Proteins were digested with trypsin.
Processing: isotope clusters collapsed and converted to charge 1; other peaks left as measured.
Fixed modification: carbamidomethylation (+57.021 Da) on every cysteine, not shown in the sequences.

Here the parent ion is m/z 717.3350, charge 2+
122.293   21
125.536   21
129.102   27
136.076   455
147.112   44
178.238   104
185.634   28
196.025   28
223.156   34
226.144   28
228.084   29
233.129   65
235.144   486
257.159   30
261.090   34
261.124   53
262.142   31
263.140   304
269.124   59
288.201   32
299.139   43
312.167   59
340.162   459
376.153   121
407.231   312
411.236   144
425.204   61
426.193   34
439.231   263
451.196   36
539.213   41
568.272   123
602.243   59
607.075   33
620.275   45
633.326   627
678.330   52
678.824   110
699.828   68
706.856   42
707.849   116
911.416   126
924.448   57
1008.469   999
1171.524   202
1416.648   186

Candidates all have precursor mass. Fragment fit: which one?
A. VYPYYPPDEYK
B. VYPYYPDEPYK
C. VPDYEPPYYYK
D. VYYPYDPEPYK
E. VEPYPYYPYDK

Answer D: VYYPYDPEPYK. b and y ions matched: 4 for A, 5 for B, 1 for C, 7 for D and 3 for E.

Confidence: near certain
Peaks accounted for: 129.102 y1-H2O | 136.076 Imm-Y | 147.112 y1 | 233.129 internal-YP-CO | 235.144 a2 | 261.124 internal-YP | 263.140 b2 | 376.153 internal-PYD | 407.231 y3 | 539.213 internal-YPYD | 602.243 internal-PYDPE | 633.326 y5 | 911.416 y7 | 1008.469 y8 | 1171.524 y9